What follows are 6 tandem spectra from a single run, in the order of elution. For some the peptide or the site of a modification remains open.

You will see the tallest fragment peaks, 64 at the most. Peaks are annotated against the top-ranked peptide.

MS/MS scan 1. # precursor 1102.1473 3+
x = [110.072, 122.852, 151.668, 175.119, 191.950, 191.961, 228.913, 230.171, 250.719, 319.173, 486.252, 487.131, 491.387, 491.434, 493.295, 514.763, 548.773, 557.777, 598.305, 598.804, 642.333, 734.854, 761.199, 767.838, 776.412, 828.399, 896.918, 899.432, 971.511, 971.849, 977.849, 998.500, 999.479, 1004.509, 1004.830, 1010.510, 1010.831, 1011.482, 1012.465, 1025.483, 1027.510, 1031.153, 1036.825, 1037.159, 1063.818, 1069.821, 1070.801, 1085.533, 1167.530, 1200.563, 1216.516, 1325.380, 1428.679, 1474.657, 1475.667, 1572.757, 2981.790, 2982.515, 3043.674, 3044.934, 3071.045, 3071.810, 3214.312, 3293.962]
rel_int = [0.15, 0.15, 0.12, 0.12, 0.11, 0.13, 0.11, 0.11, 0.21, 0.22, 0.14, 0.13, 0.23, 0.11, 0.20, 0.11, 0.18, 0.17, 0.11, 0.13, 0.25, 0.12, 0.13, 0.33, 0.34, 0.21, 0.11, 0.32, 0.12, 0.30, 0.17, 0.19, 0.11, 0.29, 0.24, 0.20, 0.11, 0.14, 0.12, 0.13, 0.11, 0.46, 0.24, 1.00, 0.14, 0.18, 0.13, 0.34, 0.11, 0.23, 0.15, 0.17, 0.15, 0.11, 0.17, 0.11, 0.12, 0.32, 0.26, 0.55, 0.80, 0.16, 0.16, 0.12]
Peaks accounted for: 175.12 is y1 +R; 319.17 is y3 +SG; 642.33 is y6 +HSV; 828.40 is y8 +GE; 899.43 is y9 +A; 998.50 is y10 +V; 1085.53 is y11 +S; 1200.56 is y12 +D; 493.30 is b2 +(tmtpro)-TS; 776.41 is b5 +PAD; 1027.51 is b8 +HGG; 548.77 is b9-H3PO4 2+; 598.31 is b10-H3PO4 2+; 734.85 is b13-H3PO4 2+; 110.07 is immonium H; 598.80 is b10-H3PO4 2+ iso1
Top hit: (tmtpro)-TSPADHGGS(ph)VGSESGGS(ph)AVDSVAGEHSVSGR
Match probability: 0.50
Competing matches: (tmtpro)-TSPADHGGS(ph)VGSES(ph)GGSAVDSVAGEHSVSGR (0.35)

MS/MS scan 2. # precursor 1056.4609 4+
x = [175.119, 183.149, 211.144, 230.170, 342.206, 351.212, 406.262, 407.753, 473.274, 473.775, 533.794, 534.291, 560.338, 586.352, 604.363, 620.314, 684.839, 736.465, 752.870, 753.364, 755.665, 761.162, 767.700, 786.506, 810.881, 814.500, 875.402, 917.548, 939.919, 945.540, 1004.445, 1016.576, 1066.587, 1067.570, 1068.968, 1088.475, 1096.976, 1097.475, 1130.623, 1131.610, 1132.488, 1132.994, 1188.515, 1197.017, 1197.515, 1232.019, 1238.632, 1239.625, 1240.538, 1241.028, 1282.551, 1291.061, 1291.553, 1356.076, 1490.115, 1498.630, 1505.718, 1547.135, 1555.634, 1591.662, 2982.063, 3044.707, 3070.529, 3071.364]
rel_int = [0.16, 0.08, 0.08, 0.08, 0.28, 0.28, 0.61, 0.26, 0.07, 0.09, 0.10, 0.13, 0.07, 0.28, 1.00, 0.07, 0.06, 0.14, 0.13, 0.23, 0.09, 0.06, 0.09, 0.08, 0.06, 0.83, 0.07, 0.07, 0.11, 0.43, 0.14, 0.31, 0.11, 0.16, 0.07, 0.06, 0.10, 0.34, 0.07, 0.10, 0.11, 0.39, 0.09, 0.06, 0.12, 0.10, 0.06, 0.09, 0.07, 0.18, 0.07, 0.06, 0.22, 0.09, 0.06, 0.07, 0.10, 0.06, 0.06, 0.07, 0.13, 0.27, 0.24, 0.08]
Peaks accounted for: 175.12 is y1 +R; 736.47 is y3 +K(tmtpro)E; 1066.59 is y6 +SEN; 533.79 is y6 2+; 1238.63 is y8 +GD; 752.87 is y10 2+ +HE; 1096.98 is y16 2+; 1132.49 is y17 2+ +A; 1197.02 is y18 2+ +E; 1240.54 is y19 2+ +S; 1291.06 is y20 2+ +T; 406.26 is b1 +(tmtpro)-T; 604.36 is b3 +PT; 814.50 is b5 +PL; 945.54 is b6 +M; 1016.58 is b7 +A; 1130.62 is b8 +N; 1088.48 is y16-NH3 2+; 1188.52 is y18-NH3 2+; 1232.02 is y19-NH3 2+; 1282.55 is y20-NH3 2+; 586.35 is b3-H2O; 786.51 is a5; 917.55 is a6; 183.15 is PL-CO internal; 211.14 is PL internal; 534.29 is y6 2+ iso1; 1197.52 is y18 2+ iso1
Top hit: (tmtpro)-TPTPLMANDS(ph)TETSEAGEEEEDHEGDSENK(tmtpro)ER
Match probability: 0.70
Competing matches: (tmtpro)-TPTPLMANDST(ph)ETSEAGEEEEDHEGDSENK(tmtpro)ER (0.25)

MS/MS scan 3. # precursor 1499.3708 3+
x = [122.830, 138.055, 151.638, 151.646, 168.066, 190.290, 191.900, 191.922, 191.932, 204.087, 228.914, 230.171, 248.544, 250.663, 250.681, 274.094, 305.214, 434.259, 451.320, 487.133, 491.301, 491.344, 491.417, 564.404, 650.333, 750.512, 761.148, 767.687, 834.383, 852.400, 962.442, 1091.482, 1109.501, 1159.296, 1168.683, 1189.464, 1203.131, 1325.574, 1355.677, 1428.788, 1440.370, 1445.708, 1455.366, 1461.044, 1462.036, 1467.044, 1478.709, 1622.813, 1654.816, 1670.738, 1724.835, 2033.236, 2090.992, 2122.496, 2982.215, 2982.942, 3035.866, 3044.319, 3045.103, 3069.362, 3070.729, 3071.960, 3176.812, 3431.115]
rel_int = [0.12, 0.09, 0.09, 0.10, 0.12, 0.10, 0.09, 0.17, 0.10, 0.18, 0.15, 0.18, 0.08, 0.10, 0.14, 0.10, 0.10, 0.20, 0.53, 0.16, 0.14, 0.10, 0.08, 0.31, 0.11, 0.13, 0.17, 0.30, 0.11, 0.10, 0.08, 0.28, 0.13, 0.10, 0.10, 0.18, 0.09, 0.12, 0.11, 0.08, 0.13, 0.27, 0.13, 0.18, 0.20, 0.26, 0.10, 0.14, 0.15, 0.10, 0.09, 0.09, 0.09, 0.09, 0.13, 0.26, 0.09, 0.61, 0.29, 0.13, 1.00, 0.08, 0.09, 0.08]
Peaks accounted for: 451.32 is y1 +K(tmtpro); 564.40 is y2 +L; 750.51 is y4 +SV; 1168.68 is y8; 1203.13 is y16 2+; 1355.68 is y19 2+ +GM(ox)T; 434.26 is b1 +(tmtpro)-E; 650.33 is b3 +SE; 1189.46 is b7; 834.38 is b5-H3PO4; 962.44 is b6-H3PO4; 1091.48 is b7-H3PO4; 305.21 is whole tag
Top hit: (tmtpro)-ESES(ph)DQEPEEEIGM(ox)TSEK(tmtpro)NDETESTETSVLK(tmtpro)
Match probability: 0.85

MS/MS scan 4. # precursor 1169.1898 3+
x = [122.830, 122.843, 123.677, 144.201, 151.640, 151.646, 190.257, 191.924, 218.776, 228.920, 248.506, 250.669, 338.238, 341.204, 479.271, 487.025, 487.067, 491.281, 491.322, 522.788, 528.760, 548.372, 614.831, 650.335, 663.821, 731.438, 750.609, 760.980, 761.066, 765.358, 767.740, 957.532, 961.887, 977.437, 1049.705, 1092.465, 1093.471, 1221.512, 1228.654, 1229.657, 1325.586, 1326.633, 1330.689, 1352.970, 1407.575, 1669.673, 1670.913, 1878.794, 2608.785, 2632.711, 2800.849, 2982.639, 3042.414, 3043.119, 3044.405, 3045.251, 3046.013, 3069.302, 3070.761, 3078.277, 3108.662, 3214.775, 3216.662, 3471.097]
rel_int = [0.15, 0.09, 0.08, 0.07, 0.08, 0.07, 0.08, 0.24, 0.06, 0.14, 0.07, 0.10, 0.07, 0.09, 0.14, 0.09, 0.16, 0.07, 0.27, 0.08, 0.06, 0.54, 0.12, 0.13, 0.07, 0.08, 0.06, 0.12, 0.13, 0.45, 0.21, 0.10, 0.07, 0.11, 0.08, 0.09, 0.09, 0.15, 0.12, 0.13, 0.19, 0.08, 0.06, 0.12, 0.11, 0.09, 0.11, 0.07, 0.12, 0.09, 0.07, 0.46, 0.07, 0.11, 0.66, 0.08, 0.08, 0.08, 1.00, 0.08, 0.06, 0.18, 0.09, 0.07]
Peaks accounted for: 548.37 is y2 +PK(tmtpro); 1326.63 is y10; 663.82 is y10 2+; 650.34 is b3 +(tmtpro)-DTE; 765.36 is b4 +D; 977.44 is b6 +PD; 1092.47 is b7 +D; 1221.51 is b8 +E; 1407.58 is b10 +GE; 1878.79 is b15; 731.44 is y5-H3PO4; 957.53 is y7-H3PO4; 479.27 is y7-H3PO4 2+; 522.79 is y8-H3PO4 2+; 1228.65 is y10-H3PO4; 614.83 is y10-H3PO4 2+; 3069.30 is y27-NH3; 1093.47 is b7 iso1; 1229.66 is y10-H3PO4 iso1
Top hit: (tmtpro)-DTEDPDDEGEGEDGLSITPSSPEGGS(ph)PK(tmtpro)
Match probability: 0.90

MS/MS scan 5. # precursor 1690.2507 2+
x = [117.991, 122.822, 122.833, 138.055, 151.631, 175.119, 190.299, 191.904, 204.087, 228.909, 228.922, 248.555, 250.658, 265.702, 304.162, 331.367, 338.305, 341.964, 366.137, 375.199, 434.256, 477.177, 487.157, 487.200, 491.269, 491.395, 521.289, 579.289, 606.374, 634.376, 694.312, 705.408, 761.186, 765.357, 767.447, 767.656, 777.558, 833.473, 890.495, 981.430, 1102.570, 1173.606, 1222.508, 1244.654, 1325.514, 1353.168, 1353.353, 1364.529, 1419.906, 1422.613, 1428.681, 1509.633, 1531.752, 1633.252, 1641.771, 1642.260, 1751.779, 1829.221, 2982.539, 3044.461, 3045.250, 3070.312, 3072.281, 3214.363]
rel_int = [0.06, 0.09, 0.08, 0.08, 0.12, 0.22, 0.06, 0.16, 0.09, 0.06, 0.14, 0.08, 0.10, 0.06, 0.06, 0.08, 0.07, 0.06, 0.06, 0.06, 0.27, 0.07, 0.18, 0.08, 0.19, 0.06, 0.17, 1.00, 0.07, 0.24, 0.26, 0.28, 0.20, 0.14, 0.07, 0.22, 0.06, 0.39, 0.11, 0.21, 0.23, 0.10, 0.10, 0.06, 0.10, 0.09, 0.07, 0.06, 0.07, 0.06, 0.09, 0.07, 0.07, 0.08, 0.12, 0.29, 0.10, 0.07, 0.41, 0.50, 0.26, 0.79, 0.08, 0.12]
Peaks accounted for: 175.12 is y1 +R; 304.16 is y2 +E; 375.20 is y3 +A; 579.29 is y5 +GF; 434.26 is b1 +(tmtpro)-E; 521.29 is b2 +S; 634.38 is b3 +L; 705.41 is b4 +A; 833.47 is b5 +Q; 890.50 is b6 +G; 1102.57 is b8 +PD; 1173.61 is b9 +A; 1244.65 is b10 +A; 1531.75 is b13 +TAD; 1222.51 is y12-NH3; 1422.61 is y14-NH3; 606.37 is a3
Top hit: (tmtpro)-ESLAQGPDAATADELS(ph)SLGSDSEANGFAER
Match probability: 0.50
Competing matches: (tmtpro)-ESLAQGPDAAT(ph)ADELSSLGSDSEANGFAER (0.15); (tmtpro)-ESLAQGPDAATADELSS(ph)LGSDSEANGFAER (0.10)

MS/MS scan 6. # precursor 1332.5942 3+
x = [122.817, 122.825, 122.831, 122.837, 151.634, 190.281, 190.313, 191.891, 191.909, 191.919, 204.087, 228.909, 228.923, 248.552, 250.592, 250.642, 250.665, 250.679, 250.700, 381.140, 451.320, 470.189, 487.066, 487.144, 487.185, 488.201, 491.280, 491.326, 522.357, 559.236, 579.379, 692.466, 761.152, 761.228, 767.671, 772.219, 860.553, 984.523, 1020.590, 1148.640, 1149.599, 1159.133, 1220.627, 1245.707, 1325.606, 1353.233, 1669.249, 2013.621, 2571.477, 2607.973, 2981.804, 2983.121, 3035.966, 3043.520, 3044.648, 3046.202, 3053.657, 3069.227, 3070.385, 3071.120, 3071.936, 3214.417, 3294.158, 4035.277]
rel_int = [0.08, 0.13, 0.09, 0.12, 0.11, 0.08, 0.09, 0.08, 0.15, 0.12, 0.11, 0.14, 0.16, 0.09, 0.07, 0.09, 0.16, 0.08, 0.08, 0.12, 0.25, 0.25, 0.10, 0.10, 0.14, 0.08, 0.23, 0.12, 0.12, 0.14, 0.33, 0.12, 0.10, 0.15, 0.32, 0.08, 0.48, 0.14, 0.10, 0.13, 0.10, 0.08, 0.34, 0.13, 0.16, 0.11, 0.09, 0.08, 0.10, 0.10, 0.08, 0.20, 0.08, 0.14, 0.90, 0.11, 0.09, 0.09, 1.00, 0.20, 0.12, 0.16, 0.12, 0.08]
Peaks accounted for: 451.32 is y1 +K(tmtpro); 522.36 is y2 +A; 579.38 is y3 +G; 692.47 is y4 +L; 860.55 is y6 +PA; 1020.59 is y7 +C(cam); 1148.64 is y9 +GA; 1245.71 is y10 +P; 488.20 is b5; 559.24 is b6 +A; 984.52 is y20-H3PO4 2+; 470.19 is b5-H2O
Top hit: (ac)-AESSAATQS(ph)PSVSSSSSGAEPSALGGGGGS(ph)PGAC(cam)PALGAK(tmtpro)
Match probability: 0.50
Competing matches: (ac)-AESSAATQS(ph)PSVSSSSSGAEPS(ph)ALGGGGGSPGAC(cam)PALGAK(tmtpro) (0.10)

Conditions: Taxonomy: Mus musculus. Whole brains snap-frozen, trypsin-digested, fractionated by solid-phase extraction; phosphopeptides enriched by site-specific antibody immunoaffinity (protein A beads); LC-MS/MS on Orbitrap Fusion. Sample details: material: whole brain; time: postnatal day 21; extract: phosphopeptide immunoaffinity enrichment. Cleaved with trypsin. Spectra were recorded on Orbitrap Fusion using HCD fragmentation.